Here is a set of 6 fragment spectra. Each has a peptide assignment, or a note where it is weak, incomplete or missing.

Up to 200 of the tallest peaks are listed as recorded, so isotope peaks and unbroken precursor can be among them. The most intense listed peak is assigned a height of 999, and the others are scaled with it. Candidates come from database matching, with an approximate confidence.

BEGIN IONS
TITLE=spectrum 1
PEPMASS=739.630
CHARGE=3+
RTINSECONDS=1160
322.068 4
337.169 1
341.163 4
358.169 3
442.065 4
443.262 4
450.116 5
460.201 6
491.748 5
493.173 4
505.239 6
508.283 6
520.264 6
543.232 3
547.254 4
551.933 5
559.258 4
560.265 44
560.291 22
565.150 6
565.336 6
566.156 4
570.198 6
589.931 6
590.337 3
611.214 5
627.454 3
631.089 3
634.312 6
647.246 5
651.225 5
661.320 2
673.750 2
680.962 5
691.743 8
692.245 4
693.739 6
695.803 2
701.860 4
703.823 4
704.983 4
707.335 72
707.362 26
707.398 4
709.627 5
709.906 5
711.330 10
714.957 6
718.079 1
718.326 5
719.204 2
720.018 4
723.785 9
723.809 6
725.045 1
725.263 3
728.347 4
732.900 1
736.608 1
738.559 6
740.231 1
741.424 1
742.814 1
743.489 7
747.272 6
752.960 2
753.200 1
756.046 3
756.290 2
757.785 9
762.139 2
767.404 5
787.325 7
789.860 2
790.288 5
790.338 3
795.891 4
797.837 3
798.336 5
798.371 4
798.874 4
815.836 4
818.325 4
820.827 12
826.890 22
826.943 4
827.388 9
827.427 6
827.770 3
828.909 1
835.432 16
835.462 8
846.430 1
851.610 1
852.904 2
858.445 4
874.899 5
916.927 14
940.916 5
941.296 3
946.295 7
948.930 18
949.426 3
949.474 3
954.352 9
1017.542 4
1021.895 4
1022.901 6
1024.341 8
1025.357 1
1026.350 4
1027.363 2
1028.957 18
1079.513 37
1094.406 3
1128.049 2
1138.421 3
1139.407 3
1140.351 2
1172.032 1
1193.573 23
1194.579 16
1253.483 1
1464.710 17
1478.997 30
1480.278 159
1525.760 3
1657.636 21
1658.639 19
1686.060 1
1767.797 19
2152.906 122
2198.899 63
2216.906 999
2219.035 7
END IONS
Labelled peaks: 560.265 (y4) | 707.335 (y5) | 835.432 (y6) | 1079.513 (y8) | 1193.573 (y9) | 1464.710 (y11) | 798.371 (y12++) | 826.890 (y13++) | 1767.797 (y14) | 589.931 (y14+++) | 948.930 (y15++) | 450.116 (b3) | 565.150 (b4) | 753.200 (b6) | 1024.341 (b8) | 691.743 (b11++) | 1657.636 (b13) | 1021.895 (b16++) | 543.232 (y4-NH3) | 789.860 (y12-NH3++) | 747.272 (b12-NH3++) | 2216.906 (prec) | 566.156 (b4 M+1) | 692.245 (b11++ M+1) | 798.874 (y12++ M+1) | 827.388 (y13++ M+1) | 949.426 (y15++ M+1) | 1194.579 (y9 M+1) | 1658.639 (b13 M+1)
Rank 1: C[Carbamidomethyl]C[Carbamidomethyl]EDGMRDNPM[Oxidation]KFPC[Carbamidomethyl]QR
Certainty: very high, 98%
Formula: C86H137N29O30S5
Monoisotopic mass: 2215.8690 Da
Cleavages seen: 11 of 16
Species: Bos taurus
Observed mass: 2215.868 Da

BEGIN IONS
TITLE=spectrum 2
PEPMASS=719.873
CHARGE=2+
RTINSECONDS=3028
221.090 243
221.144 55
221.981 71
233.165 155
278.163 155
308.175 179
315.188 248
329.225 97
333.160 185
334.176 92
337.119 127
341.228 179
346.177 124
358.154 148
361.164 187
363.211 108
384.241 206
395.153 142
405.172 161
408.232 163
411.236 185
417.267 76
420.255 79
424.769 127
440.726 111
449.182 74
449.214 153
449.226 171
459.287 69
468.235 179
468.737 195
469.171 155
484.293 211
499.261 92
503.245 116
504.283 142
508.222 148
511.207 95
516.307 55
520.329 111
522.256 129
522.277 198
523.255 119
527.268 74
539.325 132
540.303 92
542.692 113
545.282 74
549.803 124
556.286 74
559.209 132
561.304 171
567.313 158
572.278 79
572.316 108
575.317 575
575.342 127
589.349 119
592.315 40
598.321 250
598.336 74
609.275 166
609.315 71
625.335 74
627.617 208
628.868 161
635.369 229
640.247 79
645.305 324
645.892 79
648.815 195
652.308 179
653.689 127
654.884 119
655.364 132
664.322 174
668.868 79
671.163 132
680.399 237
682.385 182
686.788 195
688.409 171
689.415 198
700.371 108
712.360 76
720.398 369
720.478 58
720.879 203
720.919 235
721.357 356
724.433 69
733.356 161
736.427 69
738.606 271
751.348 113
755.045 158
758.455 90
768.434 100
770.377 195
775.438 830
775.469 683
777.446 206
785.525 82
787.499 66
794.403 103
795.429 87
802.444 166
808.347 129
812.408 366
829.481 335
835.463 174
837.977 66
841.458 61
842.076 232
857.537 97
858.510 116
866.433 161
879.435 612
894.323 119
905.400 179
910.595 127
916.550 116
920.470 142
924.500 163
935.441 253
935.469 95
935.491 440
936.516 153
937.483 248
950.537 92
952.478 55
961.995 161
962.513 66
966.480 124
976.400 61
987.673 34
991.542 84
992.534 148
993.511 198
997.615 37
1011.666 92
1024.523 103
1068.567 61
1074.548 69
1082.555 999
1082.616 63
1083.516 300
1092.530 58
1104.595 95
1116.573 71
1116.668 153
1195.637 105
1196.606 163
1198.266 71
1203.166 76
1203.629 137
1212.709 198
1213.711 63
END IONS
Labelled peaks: 575.317 (y5) | 688.409 (y6) | 775.438 (y7) | 935.469 (y8) | 468.235 (y8++) | 1082.555 (y9) | 1195.637 (y10) | 598.321 (y10++) | 504.283 (b5) | 664.322 (b6) | 751.348 (b7) | 468.737 (y8++ M+1)
Rank 1: SGVIFC[Carbamidomethyl]SISEAIR
Certainty: high, 90%
Formula: C62H103N17O20S
Monoisotopic mass: 1437.7286 Da
Cleavages seen: 6 of 12
Observed mass: 1437.731 Da

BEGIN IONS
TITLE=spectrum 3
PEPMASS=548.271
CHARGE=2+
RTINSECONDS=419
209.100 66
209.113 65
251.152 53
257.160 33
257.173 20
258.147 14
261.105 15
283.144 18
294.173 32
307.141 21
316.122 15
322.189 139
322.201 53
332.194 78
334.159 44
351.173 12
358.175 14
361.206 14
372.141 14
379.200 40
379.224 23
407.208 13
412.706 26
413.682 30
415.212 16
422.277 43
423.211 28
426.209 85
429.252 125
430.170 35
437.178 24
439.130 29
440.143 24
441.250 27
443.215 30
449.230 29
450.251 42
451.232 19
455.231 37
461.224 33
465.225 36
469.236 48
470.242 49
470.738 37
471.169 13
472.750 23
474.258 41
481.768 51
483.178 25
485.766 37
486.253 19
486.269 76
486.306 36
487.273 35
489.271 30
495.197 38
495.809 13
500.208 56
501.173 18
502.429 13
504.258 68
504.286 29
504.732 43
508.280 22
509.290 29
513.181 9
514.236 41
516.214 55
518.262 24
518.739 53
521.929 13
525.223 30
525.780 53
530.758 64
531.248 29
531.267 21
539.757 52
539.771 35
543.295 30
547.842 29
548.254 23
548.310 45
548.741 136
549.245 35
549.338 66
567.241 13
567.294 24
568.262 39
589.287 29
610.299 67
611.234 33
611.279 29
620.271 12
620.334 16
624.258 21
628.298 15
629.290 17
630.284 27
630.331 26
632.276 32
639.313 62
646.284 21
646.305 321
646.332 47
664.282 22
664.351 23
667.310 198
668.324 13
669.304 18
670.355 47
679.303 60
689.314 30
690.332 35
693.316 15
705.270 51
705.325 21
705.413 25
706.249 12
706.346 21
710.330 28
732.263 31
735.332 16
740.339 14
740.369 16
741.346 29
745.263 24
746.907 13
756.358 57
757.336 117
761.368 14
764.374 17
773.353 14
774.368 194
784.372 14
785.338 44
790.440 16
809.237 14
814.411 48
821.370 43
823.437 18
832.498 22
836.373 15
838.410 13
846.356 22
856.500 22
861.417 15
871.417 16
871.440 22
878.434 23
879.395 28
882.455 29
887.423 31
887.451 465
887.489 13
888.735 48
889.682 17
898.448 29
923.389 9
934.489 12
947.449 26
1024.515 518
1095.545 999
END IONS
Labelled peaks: 332.194 (y3) | 429.252 (y4) | 486.269 (y5) | 646.305 (y6) | 774.368 (y7) | 887.451 (y8) | 1024.515 (y9) | 209.100 (b2) | 322.189 (b3) | 450.251 (b4) | 667.310 (b6) | 334.159 (b6++) | 764.374 (b7) | 821.370 (b8) | 258.147 (y2-NH3) | 469.236 (y5-NH3) | 629.290 (y6-NH3) | 757.336 (y7-NH3) | 639.313 (a6) | 539.757 (prec-NH3++) | 1095.545 (prec) | 283.144 (int. PGQ) | 487.273 (y5 M+1)
Rank 1: AHLQC[Carbamidomethyl]GPGQK
Certainty: very high, 99%
Formula: C45H74N16O14S
Monoisotopic mass: 1094.5291 Da
Cleavages seen: 8 of 9
Observed mass: 1094.527 Da

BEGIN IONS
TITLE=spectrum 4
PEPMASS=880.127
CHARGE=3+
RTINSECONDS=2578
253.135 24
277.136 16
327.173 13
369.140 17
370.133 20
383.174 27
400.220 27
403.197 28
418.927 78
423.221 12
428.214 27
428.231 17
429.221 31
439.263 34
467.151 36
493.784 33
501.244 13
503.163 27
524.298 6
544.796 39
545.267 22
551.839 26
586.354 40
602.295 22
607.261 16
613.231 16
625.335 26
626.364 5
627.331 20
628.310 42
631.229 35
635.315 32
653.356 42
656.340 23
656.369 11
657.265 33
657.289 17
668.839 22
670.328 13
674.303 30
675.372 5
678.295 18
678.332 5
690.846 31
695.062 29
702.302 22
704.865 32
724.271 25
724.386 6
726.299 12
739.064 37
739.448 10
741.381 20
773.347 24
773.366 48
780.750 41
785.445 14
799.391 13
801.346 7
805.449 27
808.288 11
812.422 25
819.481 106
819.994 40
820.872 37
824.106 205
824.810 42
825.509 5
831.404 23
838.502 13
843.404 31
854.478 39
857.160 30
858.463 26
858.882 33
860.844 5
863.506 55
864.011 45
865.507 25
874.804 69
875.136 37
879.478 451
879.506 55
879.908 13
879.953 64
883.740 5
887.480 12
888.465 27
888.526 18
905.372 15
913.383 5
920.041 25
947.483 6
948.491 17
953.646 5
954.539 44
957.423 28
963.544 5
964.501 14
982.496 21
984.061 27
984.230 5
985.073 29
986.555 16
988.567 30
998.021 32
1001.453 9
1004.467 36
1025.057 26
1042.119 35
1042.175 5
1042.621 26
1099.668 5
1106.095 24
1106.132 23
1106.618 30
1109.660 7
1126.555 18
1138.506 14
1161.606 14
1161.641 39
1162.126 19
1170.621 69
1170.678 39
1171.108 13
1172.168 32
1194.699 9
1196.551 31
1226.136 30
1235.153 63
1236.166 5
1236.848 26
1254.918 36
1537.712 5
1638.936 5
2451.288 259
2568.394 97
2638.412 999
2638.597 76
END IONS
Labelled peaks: 887.480 (y8) | 986.555 (y9) | 493.784 (y9++) | 1170.678 (y11) | 819.481 (y15++) | 984.061 (y18++) | 1106.095 (y20++) | 1170.621 (y21++) | 780.750 (y21+++) | 428.214 (b4) | 801.346 (b7) | 1001.453 (b9) | 678.332 (b12++) | 854.478 (y16-NH3++) | 1161.606 (y21-H2O++) | 1162.126 (y21-NH3++) | 2451.288 (y22-NH3) | 1226.136 (y22-NH3++) | 2638.412 (prec)
Rank 1: AVQEEDELSPEKLAIVNVGRQDAK
Certainty: high, 90%
Formula: C112H188N32O41
Monoisotopic mass: 2637.3610 Da
Cleavages seen: 9 of 23
Observed mass: 2637.359 Da

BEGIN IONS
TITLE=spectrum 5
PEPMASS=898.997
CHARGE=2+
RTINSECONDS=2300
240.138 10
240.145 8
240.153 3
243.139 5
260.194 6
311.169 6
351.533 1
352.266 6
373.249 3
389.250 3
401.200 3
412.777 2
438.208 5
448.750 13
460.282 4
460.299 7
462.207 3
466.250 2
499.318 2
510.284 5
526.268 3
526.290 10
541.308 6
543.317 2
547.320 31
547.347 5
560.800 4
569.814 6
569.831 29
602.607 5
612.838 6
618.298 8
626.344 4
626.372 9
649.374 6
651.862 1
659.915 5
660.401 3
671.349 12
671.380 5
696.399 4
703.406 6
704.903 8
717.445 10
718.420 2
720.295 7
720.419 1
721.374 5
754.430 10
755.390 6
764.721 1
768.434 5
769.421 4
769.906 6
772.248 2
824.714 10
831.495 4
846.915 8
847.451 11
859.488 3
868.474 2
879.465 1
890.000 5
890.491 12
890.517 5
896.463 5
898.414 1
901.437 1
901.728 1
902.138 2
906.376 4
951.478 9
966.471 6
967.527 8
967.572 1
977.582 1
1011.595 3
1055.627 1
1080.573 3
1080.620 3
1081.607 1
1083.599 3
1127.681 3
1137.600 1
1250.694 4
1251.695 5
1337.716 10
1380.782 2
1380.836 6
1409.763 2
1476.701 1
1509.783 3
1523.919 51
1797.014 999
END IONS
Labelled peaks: 260.194 (y2) | 460.282 (y4) | 660.401 (y6) | 1523.919 (y14) | 671.349 (b6) | 896.463 (b8) | 1080.573 (b10) | 1137.600 (b11) | 1250.694 (b12) | 1337.716 (b13) | 1011.595 (y10-H2O) | 526.268 (b5-NH3) | 560.800 (b11-NH3++) | 890.000 (prec-H2O++) | 890.491 (prec-NH3++) | 1251.695 (b12 M+1)
Rank 1: SGELRQPQALGISAELK
Certainty: low, 60%
Observed mass: 1795.979 Da

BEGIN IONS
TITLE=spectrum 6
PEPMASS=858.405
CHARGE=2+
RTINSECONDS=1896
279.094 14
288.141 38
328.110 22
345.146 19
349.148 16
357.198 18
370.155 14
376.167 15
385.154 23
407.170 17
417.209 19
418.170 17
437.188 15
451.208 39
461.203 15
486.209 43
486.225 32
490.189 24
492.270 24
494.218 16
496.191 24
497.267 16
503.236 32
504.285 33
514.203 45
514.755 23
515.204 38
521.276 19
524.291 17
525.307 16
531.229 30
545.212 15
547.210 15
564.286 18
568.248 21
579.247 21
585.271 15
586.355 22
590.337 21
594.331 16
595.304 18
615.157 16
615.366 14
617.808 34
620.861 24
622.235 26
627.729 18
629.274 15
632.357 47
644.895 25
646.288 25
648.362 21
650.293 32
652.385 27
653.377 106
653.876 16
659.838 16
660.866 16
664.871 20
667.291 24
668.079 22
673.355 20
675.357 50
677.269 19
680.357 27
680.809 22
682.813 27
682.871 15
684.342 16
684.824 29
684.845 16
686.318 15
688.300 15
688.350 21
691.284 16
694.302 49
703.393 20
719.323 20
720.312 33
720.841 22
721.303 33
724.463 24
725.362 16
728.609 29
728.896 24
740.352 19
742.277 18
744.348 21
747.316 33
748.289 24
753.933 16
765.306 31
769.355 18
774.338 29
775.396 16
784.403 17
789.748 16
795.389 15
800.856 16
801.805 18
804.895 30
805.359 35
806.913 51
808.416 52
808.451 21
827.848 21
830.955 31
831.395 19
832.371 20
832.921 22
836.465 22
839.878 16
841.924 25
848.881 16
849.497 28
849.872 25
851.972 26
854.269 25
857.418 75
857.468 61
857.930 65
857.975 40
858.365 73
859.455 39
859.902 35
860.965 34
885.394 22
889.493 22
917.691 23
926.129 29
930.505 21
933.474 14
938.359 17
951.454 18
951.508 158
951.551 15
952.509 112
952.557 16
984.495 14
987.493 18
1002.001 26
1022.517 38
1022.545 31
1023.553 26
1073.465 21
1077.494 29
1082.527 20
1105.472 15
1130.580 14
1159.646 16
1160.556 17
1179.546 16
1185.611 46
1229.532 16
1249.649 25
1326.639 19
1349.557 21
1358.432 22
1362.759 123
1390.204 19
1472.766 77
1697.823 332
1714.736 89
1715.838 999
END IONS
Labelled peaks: 652.385 (y6) | 951.508 (y9) | 1022.545 (y10) | 1185.611 (y11) | 1472.766 (y13) | 345.146 (b3) | 531.229 (b4) | 694.302 (b5) | 514.203 (b4-NH3) | 677.269 (b5-NH3) | 747.316 (b6-H2O) | 748.289 (b6-NH3) | 503.236 (a4) | 1715.838 (prec) | 952.509 (y9 M+1) | 1023.553 (y10 M+1)
Rank 1: QDTWYAPDSPTLHGK
Certainty: high, 90%
Formula: C77H110N20O25
Monoisotopic mass: 1714.7951 Da
Cleavages seen: 6 of 14
Observed mass: 1714.795 Da

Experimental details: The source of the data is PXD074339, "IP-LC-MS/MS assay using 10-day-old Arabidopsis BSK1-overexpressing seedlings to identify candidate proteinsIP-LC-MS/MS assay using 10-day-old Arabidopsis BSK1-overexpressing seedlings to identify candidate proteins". The analysed material came from Arabidopsis thaliana. Conditions of this sample: material: seedlings; time: 10 days; extract: anti-GFP immunoprecipitation. The protease here was trypsin. Note that the data were acquired on timsTOF Pro with CID fragmentation.